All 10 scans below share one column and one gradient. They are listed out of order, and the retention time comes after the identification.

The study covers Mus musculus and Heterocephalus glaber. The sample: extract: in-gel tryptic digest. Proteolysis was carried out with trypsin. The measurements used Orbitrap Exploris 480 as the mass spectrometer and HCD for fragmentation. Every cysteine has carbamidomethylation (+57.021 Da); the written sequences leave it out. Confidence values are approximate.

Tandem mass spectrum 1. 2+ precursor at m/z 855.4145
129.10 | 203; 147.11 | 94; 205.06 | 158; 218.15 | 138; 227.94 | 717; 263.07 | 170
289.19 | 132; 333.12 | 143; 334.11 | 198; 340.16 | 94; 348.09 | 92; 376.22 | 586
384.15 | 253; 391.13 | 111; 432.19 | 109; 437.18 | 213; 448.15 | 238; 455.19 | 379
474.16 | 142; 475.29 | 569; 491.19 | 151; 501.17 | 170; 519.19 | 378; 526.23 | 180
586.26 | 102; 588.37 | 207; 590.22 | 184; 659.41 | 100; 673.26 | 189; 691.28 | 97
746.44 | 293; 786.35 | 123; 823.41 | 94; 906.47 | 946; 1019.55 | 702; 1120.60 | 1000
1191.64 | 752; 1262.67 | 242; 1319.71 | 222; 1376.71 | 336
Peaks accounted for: {"y1-H2O": 129.10, "y1": 147.11, "internal-M(+15.99)G": 205.06, "y2": 218.15, "internal-DM(+15.99)": 263.07, "y3": 289.19, "internal-M(+15.99)GGA": 333.12, "b3": 334.11, "y4": 376.22, "b5-CH4SO": 384.15, "b4": 391.13, "internal-ICSA": 432.19, "b5": 448.15, "b6-CH4SO": 455.19, "y5": 475.29, "a6": 491.19, "b6-H2O": 501.17, "b6": 519.19, "b7-CH4SO": 526.23, "y6": 588.37, "b7": 590.22, "y7": 659.41, "b8-H2O": 673.26, "b8": 691.28, "y8": 746.44, "b9-H2O": 786.35, "y9": 906.47, "y10": 1019.55, "y11": 1120.60, "y12": 1191.64, "y13": 1262.67, "y14": 1319.71, "y15": 1376.71}
Possible peptides:
#1 ADM(+15.99)GGAATICSAIVSAAK [99%]
RT (min): 41.5

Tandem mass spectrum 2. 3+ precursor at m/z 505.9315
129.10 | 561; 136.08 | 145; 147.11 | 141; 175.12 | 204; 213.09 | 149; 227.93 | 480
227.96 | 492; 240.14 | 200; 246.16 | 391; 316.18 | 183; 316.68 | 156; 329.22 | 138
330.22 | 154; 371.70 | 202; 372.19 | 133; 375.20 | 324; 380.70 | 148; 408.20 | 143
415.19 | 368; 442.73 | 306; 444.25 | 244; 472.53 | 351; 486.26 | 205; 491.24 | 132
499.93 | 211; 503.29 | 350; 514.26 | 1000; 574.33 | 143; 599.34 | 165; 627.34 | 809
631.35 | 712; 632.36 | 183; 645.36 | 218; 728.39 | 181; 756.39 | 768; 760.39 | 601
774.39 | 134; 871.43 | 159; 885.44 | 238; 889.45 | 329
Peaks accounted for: {"y1": 175.12, "y2": 246.16, "y6++": 316.18, "y7-H2O++": 371.70, "y7-NH3++": 372.19, "y3": 375.20, "y7++": 380.70, "b3": 415.19, "y4-NH3": 486.26, "p-H2O+++": 499.93, "y4": 503.29, "b4": 514.26, "y5": 574.33, "b5": 627.34, "y6": 631.35, "b6": 756.39, "y7": 760.39, "y8-H2O": 871.43, "b7": 885.44, "y8": 889.45}
Possible peptides:
#1 REEVLEEGAKEAR [99%]
RT (min): 18.0

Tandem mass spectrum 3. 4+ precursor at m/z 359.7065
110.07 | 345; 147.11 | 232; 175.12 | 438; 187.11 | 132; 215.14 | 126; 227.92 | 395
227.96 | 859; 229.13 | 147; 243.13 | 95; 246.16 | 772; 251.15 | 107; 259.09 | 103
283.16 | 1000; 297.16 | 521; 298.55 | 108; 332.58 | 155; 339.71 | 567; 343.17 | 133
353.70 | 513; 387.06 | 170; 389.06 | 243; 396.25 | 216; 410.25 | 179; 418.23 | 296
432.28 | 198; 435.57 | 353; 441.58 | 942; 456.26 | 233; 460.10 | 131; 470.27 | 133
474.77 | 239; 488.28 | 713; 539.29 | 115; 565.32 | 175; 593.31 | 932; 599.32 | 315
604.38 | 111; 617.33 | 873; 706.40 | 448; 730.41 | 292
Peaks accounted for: {"imm. H": 110.07, "y1": 175.12, "internal-LE-CO": 215.14, "y2-NH3": 229.13, "internal-LE": 243.13, "y2": 246.16, "internal-IH": 251.15, "internal-EE": 259.09, "internal-ADR": 343.17, "b6++": 353.70, "b7++": 410.25, "y11+++": 441.58, "b4": 456.26, "y4-H2O": 470.27, "b8++": 474.77, "y4": 488.28, "b9++": 539.29, "y5-H2O": 599.32, "y5": 617.33, "b6": 706.40, "y6": 730.41}
Possible peptides:
#1 LADRIHLEELAR [98%]
RT (min): 34.9

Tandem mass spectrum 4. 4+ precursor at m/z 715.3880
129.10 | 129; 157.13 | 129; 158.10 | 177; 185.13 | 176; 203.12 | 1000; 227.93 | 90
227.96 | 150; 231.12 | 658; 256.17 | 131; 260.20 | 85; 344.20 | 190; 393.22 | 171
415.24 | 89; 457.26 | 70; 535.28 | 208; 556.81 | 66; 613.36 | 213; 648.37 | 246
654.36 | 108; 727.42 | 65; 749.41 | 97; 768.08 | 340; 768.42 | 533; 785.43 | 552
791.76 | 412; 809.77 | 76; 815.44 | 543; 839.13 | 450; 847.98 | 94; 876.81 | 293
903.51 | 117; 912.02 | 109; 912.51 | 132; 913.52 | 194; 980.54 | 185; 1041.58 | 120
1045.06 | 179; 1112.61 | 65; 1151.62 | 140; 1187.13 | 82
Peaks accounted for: {"internal-LA-CO": 157.13, "internal-LA": 185.13, "a2": 203.12, "b2": 231.12, "internal-LAA": 256.17, "b3": 344.20, "y7++": 393.22, "b4": 415.24, "y8++": 457.26, "y5": 535.28, "y10++": 556.81, "y11++": 613.36, "y6": 648.37, "y13++": 727.42, "y21+++": 768.08, "y21+++ isotope": 768.42, "y7": 785.43, "y22+++": 791.76, "y23+++": 815.44, "y24+++": 839.13, "y15++": 847.98, "y25+++": 876.81, "y16-NH3++": 903.51, "y16++": 912.02, "y8": 913.52, "y17++": 980.54, "y9": 1041.58, "y18++": 1045.06, "y10": 1112.61, "y21++": 1151.62, "y22++": 1187.13}
Possible peptides:
#1 MVLAAAGGVEHQQLLDLAQKHLSSVSR [99%]
RT (min): 42.9

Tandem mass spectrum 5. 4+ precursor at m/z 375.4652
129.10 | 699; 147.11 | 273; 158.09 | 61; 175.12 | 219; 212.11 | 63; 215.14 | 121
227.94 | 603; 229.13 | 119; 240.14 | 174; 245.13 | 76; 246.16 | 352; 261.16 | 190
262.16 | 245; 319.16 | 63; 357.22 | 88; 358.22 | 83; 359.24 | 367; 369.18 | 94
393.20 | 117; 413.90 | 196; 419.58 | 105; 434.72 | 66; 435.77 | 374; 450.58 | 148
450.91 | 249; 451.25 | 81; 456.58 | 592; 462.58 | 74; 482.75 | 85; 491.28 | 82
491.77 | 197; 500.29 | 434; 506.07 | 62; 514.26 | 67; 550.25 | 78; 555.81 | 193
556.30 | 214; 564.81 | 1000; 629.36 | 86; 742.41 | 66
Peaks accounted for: {"y1-NH3": 158.09, "y1": 175.12, "a2": 215.14, "y2": 246.16, "y3": 359.24, "y10+++": 419.58, "y7++": 435.77, "y11+++": 462.58, "y8-H2O++": 491.28, "y8-NH3++": 491.77, "y8++": 500.29, "b8++": 514.26, "y9-H2O++": 555.81, "y9-NH3++": 556.30, "y9++": 564.81}
Possible peptides:
#1 LEKEENRQILAR [99%]
RT (min): 18.0

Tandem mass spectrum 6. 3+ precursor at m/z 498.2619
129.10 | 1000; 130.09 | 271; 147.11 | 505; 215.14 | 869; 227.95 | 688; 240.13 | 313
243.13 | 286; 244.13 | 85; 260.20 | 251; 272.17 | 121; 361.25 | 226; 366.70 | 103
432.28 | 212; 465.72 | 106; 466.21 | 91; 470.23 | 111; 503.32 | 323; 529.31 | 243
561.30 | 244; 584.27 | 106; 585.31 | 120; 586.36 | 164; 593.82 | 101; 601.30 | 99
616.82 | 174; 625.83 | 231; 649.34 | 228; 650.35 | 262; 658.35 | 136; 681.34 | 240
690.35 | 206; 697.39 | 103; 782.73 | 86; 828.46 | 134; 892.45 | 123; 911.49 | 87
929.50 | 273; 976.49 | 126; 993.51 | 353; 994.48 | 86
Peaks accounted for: {"y1-H2O": 129.10, "y1-NH3": 130.09, "y1": 147.11, "a2": 215.14, "b2": 243.13, "internal-AAT": 244.13, "y2": 260.20, "y3": 361.25, "y4": 432.28, "y5": 503.32, "y10-CH4SO++": 529.31, "y10++": 561.30, "y6-CH4SO": 586.36, "y11-CH4SO++": 593.82, "y11-H2O++": 616.82, "y11++": 625.83, "y6": 650.35, "y12-CH4SO++": 658.35, "y12-H2O++": 681.34, "y12++": 690.35, "y8-CH4SO": 828.46, "y8": 892.45, "y9-CH4SO": 929.50, "y9": 993.51}
Possible peptides:
#1 LEEKTNQM(+15.99)AATIK [99%]
RT (min): 15.8

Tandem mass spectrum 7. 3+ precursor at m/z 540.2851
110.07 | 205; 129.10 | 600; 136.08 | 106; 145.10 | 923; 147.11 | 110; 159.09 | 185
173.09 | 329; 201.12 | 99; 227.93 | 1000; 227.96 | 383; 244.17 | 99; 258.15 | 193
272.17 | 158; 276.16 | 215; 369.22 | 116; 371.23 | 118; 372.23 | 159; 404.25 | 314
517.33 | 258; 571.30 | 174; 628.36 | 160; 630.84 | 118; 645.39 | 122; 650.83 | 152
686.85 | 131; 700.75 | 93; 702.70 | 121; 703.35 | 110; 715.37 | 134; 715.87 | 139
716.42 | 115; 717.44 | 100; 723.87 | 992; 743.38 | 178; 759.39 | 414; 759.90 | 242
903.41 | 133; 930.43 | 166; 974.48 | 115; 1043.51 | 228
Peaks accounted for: {"y1-H2O": 129.10, "a2": 145.10, "y1": 147.11, "imm. W": 159.09, "b2": 173.09, "y2-H2O": 258.15, "y2": 276.16, "internal-LKE": 371.23, "y3": 404.25, "y4": 517.33, "internal-WRLD": 571.30, "b5": 628.36, "y10++": 630.84, "y5": 645.39, "y11-NH3++": 715.37, "y11-NH3++ isotope": 715.87, "y11++": 723.87, "b6": 743.38, "y12++": 759.39, "b7": 903.41, "y8-NH3": 974.48}
Possible peptides:
#1 TAWRLDCAQLKEK [99%]
RT (min): 31.5

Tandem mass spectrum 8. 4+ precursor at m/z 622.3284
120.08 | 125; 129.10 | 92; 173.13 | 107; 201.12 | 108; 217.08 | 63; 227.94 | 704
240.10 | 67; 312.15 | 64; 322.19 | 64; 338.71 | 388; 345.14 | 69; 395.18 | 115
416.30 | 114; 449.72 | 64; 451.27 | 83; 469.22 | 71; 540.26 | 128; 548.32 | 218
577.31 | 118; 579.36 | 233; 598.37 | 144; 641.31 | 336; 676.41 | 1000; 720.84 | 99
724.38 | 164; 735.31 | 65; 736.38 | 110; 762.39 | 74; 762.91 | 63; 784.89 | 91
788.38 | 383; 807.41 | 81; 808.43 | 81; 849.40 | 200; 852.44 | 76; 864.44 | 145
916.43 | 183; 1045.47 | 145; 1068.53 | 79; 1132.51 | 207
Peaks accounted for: {"y1-H2O": 129.10, "b5++": 312.15, "internal-AHL": 322.19, "y5++": 338.71, "b3": 395.18, "y3": 416.30, "y7-NH3++": 451.27, "y4": 579.36, "y5": 676.41, "b6": 736.38, "y12++": 762.39, "b14++": 784.89, "b7": 807.41, "b15++": 849.40, "b8": 864.44}
Possible peptides:
#1 WAHLDIAGVM(+15.99)TNKDEIPYLRK [99%]
RT (min): 41.6

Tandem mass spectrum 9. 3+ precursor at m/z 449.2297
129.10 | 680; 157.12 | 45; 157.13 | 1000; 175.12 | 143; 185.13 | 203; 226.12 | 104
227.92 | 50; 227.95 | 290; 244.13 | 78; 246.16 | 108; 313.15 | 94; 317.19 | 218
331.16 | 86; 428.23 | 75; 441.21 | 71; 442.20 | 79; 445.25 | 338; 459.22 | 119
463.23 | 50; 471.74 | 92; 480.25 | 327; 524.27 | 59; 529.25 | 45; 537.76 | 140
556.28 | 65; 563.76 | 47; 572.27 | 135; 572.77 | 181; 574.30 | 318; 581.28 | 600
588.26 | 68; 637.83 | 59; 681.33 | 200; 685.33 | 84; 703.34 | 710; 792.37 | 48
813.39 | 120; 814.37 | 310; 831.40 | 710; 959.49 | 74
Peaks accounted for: {"a2": 157.13, "y1": 175.12, "b2": 185.13, "internal-DK": 244.13, "y2": 246.16, "internal-SDK-H2O": 313.15, "y3": 317.19, "internal-SDK": 331.16, "y4-NH3": 428.23, "y4": 445.25, "internal-SDKQ": 459.22, "y8-NH3++": 471.74, "y8++": 480.25, "y9-NH3++": 529.25, "y9++": 537.76, "y5-H2O": 556.28, "y10-H2O++": 572.27, "y10-NH3++": 572.77, "y5": 574.30, "y10++": 581.28, "y11++": 637.83, "y6-H2O": 685.33, "y6": 703.34, "y7-H2O": 813.39, "y7-NH3": 814.37, "y7": 831.40, "y8": 959.49}
Possible peptides:
#1 ALSDKQEEQAAR [99%]
RT (min): 10.9

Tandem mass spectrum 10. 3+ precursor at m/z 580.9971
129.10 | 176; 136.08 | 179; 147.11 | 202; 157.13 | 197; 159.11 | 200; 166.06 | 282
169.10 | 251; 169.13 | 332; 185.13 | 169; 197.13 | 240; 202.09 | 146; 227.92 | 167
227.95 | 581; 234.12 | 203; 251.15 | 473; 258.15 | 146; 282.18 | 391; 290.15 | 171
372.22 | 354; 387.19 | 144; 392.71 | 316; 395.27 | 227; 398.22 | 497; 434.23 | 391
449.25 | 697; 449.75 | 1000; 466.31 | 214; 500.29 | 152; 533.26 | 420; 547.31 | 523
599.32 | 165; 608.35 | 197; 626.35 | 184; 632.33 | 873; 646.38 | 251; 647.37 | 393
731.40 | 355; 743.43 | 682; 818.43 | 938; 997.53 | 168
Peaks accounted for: {"y1-H2O": 129.10, "y1": 147.11, "a2": 157.13, "b2": 185.13, "y2-H2O": 258.15, "b3": 282.18, "y3-NH3": 387.19, "internal-PALI": 395.27, "b5": 466.31, "y4": 533.26, "y5": 632.33, "y6": 731.40, "y7": 818.43}
Possible peptides:
#1 IAPALISSGISVVEQEK [99%]
RT (min): 46.1